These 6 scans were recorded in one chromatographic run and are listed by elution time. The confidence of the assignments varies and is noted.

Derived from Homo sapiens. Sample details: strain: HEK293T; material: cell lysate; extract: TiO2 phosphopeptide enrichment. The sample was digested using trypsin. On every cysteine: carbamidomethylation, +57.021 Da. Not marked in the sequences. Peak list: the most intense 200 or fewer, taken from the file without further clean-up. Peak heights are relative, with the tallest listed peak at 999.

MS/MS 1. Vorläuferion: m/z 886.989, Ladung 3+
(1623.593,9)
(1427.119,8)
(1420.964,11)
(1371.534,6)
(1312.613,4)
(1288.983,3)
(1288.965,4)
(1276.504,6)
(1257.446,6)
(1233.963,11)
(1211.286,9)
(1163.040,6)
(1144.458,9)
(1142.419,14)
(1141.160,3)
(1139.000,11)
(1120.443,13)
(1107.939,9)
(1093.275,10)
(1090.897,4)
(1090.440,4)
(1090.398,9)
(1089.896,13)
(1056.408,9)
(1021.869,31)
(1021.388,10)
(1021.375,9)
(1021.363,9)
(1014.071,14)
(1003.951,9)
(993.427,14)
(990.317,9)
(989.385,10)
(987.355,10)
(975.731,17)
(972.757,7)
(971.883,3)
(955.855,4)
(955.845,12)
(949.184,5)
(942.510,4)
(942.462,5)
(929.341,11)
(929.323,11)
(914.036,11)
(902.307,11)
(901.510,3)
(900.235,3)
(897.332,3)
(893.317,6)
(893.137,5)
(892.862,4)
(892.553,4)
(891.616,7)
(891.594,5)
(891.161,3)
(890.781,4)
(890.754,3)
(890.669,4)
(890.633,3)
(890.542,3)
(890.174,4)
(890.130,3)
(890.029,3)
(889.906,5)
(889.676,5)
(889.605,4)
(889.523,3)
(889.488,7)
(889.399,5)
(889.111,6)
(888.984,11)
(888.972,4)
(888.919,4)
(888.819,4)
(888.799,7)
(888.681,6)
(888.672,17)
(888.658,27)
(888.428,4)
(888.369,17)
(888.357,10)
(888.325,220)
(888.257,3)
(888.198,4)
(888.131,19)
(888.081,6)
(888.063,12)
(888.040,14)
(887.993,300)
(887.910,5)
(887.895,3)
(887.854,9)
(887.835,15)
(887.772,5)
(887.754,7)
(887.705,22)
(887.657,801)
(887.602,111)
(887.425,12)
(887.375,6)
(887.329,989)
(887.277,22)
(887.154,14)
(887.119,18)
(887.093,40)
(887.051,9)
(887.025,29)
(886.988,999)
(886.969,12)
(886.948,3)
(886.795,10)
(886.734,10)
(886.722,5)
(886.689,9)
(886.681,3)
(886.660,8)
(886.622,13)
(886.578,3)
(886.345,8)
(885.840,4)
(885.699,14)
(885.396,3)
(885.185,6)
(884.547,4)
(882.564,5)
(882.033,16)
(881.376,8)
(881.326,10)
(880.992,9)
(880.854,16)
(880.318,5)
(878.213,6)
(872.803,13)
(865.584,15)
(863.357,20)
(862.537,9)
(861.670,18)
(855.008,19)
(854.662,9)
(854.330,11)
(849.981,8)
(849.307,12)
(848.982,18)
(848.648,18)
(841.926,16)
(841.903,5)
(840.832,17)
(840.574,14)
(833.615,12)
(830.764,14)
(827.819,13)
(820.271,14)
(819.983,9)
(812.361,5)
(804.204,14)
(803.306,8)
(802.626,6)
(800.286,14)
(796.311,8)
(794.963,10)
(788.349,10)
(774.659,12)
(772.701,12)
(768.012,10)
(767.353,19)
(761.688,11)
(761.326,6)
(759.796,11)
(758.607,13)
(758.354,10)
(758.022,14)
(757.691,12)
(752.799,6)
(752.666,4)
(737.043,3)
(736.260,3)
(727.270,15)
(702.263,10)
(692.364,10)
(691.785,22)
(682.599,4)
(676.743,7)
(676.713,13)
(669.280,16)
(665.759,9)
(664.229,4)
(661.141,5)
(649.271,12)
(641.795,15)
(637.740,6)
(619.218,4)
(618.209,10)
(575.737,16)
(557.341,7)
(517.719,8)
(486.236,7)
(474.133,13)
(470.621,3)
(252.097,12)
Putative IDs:
  DYSDHPSGGSY[+79.9663]RDSY[+79.9663]ESYGNSR (prob. 0.35)
  DYSDHPSGGSY[+79.9663]RDSYESY[+79.9663]GNSR (prob. 0.20)
The fragments leave the site open.
Observed mass: 2657.945 Da
Peak assignments, taking the likeliest candidate:
b5	618.209
y7	812.361
y12-17(2+)	820.271
y21(3+)	848.648
y21(3+) M+1	848.982
parent-98(3+)	854.330
parent-98(3+) M+1	854.662
parent-18(3+)	880.992
parent-18(3+) M+1	881.326
parent(3+)	886.988
y15(2+)	929.323
y17(2+)	1021.375
y18(2+)	1089.896
y18(2+) M+1	1090.398
y18(2+) M+2	1090.897
y9	1142.419
y10	1257.446

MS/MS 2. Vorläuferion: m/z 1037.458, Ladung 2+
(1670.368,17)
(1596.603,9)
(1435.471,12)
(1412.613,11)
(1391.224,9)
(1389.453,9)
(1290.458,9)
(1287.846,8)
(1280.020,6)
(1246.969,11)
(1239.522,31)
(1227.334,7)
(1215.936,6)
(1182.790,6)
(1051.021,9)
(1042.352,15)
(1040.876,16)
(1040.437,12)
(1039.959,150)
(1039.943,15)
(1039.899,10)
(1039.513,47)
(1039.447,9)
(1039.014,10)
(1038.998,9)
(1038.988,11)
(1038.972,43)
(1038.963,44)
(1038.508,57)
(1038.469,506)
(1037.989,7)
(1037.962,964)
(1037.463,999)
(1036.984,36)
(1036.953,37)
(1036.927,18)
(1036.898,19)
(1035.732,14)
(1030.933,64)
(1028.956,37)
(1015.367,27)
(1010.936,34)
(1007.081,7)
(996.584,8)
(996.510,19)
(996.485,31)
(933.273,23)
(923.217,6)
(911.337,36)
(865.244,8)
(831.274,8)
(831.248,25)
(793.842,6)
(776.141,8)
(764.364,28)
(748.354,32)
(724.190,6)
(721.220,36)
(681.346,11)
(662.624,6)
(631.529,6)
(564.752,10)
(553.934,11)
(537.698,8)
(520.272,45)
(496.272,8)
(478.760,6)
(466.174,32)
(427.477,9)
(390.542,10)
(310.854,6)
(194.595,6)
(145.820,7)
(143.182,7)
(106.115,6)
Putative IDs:
  SLDVEHTTLY[+79.9663]SNNSTANK (prob. 0.35)
  S[+79.9663]LDVEHTTLYSNNSTANK (prob. 0.10)
  SLDVEHTTLYS[+79.9663]NNSTANK (prob. 0.05)
The fragments leave the site open.
Observed mass: 2072.901 Da
Peak assignments, taking the likeliest candidate:
y5	520.272
y7	748.354
b7-18	764.364
b9	996.510
parent-17(2+)	1028.956
parent(2+)	1037.463
parent(2+) M+1	1037.962
parent(2+) M+2	1038.469
parent(2+) M+3	1038.963
parent(2+) M+3	1038.972
b10	1239.522

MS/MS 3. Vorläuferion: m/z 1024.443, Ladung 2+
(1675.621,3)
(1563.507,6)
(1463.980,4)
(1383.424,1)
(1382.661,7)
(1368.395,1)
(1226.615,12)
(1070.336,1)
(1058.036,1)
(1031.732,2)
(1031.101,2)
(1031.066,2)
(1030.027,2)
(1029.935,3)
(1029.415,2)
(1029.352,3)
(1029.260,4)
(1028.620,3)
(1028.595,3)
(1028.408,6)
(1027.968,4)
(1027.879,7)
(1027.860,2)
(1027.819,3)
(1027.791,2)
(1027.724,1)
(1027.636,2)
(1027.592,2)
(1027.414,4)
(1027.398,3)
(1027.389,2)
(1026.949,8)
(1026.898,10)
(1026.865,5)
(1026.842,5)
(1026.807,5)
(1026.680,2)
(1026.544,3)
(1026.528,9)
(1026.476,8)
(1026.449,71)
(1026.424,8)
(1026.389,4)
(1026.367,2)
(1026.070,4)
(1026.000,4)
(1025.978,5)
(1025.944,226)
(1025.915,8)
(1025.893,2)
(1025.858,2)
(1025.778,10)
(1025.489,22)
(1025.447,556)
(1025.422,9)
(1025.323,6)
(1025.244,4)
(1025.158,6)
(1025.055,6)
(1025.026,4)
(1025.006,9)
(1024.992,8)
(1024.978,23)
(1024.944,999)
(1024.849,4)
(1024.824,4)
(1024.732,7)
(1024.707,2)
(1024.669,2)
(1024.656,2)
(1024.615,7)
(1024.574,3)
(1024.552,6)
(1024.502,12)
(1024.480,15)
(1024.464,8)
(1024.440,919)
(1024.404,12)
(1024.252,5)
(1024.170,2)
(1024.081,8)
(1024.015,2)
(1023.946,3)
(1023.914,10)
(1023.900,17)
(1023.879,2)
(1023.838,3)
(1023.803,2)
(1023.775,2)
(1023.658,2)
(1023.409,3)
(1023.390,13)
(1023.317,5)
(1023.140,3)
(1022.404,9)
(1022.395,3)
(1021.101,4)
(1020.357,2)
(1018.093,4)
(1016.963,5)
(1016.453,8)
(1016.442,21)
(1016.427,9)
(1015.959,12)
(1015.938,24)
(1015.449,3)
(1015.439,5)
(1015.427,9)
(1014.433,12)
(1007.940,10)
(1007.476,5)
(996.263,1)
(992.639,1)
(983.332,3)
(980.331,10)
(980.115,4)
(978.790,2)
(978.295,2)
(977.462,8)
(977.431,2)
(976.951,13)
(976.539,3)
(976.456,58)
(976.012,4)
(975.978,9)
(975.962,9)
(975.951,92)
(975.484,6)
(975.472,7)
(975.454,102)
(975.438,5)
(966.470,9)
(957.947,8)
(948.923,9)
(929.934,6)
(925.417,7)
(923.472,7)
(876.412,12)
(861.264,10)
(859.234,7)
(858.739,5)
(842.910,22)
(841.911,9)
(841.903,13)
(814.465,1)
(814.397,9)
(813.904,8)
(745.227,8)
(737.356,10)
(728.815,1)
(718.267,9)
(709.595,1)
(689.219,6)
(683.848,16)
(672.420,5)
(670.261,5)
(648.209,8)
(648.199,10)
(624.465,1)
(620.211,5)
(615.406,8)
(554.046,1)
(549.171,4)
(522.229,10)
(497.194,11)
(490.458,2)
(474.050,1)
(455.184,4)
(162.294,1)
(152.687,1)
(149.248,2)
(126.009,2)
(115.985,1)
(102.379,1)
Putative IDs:
  [-17.0265]-QSS[+79.9663]GPGASSGTSGDHGELVVR (prob. 0.45)
  [-17.0265]-QSSGPGASS[+79.9663]GTSGDHGELVVR (prob. 0.25)
  [-17.0265]-QSSGPGAS[+79.9663]SGTSGDHGELVVR (prob. 0.15)
The fragments leave the site open.
Protein: Isoform 3 of Elongation factor 1-delta (EEF1D, P29692-3)
Observed mass: 2046.871 Da
Peak assignments, taking the likeliest candidate:
a7	620.211
b7	648.199
y18(2+)	841.911
b10-18	861.264
y19-98(2+)	876.412
y19(2+)	925.417
parent-98(2+)	975.454
parent-98(2+) M+1	975.951
b11	980.331
parent-18(2+)	1015.449
parent-17(2+)	1015.938
parent-17(2+) M+1	1016.442
parent(2+)	1024.440
y12	1226.615
y14-18	1382.661
b18	1675.621

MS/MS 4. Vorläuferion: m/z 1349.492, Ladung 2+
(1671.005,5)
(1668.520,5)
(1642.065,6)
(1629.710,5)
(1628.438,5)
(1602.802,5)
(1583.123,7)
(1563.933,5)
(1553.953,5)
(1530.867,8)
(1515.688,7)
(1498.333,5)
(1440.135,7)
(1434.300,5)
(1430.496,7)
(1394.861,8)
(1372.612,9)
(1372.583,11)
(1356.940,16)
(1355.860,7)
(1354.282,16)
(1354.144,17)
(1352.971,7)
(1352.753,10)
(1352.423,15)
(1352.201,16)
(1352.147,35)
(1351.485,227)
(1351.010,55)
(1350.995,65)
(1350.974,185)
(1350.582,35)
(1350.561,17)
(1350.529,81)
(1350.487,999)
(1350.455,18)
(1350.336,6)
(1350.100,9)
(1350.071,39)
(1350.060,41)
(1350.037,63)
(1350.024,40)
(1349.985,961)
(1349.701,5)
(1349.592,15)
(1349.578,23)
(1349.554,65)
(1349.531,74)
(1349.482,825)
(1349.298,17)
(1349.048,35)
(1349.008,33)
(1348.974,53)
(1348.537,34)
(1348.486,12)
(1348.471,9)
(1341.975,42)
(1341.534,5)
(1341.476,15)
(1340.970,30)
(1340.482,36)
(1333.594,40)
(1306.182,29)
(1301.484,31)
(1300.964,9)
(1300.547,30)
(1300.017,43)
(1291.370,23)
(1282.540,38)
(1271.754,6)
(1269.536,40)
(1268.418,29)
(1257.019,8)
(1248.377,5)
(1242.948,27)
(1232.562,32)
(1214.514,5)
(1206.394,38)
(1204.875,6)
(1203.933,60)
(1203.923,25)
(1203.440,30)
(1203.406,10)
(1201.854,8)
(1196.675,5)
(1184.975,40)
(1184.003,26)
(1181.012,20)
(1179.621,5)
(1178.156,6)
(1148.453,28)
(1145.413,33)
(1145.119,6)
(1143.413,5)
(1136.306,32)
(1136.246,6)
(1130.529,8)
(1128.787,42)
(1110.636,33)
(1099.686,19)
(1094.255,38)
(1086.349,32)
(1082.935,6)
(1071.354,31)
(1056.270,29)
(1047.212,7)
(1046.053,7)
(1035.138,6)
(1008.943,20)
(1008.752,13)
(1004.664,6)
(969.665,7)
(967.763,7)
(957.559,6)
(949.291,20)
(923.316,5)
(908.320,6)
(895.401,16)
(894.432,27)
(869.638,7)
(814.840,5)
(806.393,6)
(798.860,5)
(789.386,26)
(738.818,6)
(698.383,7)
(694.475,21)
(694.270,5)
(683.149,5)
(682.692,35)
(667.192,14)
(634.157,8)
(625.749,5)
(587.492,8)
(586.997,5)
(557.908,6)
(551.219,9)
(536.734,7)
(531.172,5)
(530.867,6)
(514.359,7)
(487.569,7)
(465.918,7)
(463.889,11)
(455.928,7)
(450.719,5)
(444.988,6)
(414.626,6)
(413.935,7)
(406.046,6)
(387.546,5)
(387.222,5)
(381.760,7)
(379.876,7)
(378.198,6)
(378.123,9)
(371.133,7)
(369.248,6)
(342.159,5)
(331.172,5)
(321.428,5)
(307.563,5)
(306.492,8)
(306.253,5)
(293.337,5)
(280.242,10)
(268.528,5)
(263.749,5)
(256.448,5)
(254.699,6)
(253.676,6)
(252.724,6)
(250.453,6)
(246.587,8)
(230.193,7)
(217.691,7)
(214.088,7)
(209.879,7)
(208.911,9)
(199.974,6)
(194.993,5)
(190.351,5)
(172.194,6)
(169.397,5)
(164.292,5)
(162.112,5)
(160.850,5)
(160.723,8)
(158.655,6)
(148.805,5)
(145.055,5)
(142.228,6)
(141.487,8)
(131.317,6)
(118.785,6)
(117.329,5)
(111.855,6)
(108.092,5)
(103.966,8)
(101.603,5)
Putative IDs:
  YEPYGMY[+79.9663]SDDDANSDASSVCSER (prob. 0.40)
  YEPY[+79.9663]GMYSDDDANSDASSVCSER (prob. 0.20)
The fragments leave the site open.
Observed mass: 2696.969 Da
Peak assignments, taking the likeliest candidate:
y4	551.219
y8	895.401
b8	1071.354
y21(2+)	1203.440
y21(2+) M+1	1203.933
y12	1282.540
parent-18(2+)	1340.482
parent(2+)	1349.482

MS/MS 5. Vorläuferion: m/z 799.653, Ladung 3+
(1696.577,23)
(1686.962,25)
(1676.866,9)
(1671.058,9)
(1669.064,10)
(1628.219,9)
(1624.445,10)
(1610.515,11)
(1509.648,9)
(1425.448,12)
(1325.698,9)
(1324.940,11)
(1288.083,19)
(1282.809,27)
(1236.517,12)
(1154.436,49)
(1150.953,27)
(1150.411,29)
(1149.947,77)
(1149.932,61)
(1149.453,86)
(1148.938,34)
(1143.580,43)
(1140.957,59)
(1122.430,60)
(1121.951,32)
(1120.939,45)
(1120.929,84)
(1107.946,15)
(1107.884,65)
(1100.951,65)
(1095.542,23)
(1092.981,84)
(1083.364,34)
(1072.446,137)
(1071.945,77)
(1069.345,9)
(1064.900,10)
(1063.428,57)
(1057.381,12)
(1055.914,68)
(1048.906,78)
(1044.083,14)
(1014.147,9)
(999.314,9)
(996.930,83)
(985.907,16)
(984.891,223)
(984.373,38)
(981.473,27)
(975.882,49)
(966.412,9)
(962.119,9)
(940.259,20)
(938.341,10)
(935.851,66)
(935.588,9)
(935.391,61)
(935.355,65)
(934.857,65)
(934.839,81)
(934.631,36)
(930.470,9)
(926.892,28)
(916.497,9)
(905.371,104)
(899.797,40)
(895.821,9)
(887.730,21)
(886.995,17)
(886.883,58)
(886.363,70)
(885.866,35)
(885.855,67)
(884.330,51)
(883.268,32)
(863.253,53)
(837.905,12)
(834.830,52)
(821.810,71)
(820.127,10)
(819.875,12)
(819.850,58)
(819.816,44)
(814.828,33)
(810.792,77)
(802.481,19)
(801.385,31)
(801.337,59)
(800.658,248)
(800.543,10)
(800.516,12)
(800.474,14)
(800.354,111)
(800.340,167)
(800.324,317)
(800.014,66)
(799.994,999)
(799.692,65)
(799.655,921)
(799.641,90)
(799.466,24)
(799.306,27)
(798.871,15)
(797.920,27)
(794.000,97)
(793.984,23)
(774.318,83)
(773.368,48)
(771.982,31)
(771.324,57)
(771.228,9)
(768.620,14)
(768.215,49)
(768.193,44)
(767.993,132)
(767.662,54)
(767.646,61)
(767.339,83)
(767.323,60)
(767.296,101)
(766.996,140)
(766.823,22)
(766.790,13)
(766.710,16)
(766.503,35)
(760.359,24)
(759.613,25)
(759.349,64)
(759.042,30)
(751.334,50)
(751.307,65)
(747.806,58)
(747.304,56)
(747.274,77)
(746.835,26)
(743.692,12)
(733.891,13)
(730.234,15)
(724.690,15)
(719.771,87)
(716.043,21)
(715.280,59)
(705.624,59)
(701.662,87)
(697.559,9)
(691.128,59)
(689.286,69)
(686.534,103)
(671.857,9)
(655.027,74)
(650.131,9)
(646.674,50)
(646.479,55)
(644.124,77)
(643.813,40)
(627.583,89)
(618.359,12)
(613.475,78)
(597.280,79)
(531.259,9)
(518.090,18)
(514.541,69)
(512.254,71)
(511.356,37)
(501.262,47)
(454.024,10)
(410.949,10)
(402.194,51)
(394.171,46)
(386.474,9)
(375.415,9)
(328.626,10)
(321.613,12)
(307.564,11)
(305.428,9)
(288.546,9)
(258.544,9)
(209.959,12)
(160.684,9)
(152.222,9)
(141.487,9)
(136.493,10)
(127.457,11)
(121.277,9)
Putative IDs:
  VGGSEVTELSGS[+79.9663]GHDSSYYDDR (prob. 0.45)
  VGGSEVTELS[+79.9663]GSGHDSSYYDDR (prob. 0.25)
  VGGSEVTELSGSGHDSS[+79.9663]YYDDR (prob. 0.10)
  VGGSEVTELSGSGHDS[+79.9663]SYYDDR (prob. 0.10)
The fragments leave the site open.
Protein: Bromodomain-containing protein 9 (BRD9, Q9H8M2)
Observed mass: 2395.937 Da
Peak assignments, taking the likeliest candidate:
b14(2+)	689.286
b8	759.349
b8 M+1	760.359
parent-98(3+)	766.996
parent-17(3+)	793.984
parent(3+)	799.655
parent(3+) M+1	799.994
parent(3+) M+2	800.324
y14-18(2+)	810.792
y14(2+)	819.816
y15(2+)	884.330
y16-98(2+)	885.866
y16-98(2+) M+1	886.363
y7	905.371
y16(2+)	934.857
y16(2+) M+1	935.355
y17-98(2+)	935.391
y16(2+) M+2	935.851
y17-17(2+)	975.882
y17(2+)	984.373
y18(2+)	1048.906
y20-98(2+)	1071.945
y20-98(2+) M+1	1072.446
y20(2+)	1120.939
y21-17(2+)	1140.957
y21(2+)	1149.453
y21(2+) M+1	1149.947

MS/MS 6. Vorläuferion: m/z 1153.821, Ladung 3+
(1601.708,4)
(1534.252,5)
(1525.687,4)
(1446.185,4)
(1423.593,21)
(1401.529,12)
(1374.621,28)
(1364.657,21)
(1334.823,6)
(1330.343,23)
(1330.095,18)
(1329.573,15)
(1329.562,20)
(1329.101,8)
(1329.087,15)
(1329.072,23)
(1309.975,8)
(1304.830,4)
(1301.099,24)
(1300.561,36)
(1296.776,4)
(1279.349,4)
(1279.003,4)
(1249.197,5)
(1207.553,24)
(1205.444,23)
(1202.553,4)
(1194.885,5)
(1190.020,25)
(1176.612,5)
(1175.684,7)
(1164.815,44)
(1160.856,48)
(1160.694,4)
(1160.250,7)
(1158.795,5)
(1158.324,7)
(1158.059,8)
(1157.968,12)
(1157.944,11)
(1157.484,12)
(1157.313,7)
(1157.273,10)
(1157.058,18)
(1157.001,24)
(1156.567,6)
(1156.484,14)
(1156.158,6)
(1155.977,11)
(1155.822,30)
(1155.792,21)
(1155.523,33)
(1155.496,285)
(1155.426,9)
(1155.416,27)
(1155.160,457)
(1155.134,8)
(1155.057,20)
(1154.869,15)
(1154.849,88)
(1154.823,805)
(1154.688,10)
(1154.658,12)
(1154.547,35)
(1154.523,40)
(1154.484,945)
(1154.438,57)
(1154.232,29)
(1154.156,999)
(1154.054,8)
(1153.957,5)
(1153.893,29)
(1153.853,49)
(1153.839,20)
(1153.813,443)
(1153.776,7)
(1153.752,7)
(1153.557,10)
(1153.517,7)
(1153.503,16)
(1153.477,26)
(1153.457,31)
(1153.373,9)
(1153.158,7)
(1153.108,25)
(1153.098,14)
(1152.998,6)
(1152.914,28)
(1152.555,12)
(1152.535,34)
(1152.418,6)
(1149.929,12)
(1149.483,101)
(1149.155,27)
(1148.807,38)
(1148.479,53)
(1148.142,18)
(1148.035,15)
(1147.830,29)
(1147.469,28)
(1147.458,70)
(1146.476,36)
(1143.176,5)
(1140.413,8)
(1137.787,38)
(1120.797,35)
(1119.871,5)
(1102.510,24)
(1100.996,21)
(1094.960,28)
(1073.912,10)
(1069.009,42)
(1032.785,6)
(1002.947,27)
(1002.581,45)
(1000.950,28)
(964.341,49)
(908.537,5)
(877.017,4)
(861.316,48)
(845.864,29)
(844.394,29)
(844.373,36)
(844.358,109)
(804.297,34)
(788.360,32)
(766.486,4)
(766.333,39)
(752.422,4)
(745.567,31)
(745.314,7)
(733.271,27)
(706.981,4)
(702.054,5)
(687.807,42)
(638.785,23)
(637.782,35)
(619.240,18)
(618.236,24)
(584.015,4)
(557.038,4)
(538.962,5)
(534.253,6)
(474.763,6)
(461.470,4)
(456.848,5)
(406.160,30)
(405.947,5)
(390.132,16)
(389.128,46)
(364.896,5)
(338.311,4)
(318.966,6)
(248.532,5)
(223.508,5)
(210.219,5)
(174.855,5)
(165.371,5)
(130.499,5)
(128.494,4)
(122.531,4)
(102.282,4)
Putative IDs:
  DGDTQTDAGGEPDSLGQQPTDTPY[+79.9663]EWDLDKK (prob. 0.90)
Protein: 17S U2 SnRNP complex component HTATSF1 (HTATSF1, O43719)
Observed mass: 3458.441 Da
Peak assignments:
b4	389.128
b4 M+1	390.132
b6	618.236
b6 M+1	619.240
y10(2+)	687.807
b7	733.271
y11(2+)	745.314
b8	804.297
y13(2+)	844.373
b9	861.316
y16(2+)	1000.950
y18(2+)	1100.996
parent-18(3+)	1147.830
parent-17(3+)	1148.142
parent-17(3+) M+1	1148.479
parent-17(3+) M+2	1148.807
y19-18(2+)	1149.483
y10	1374.621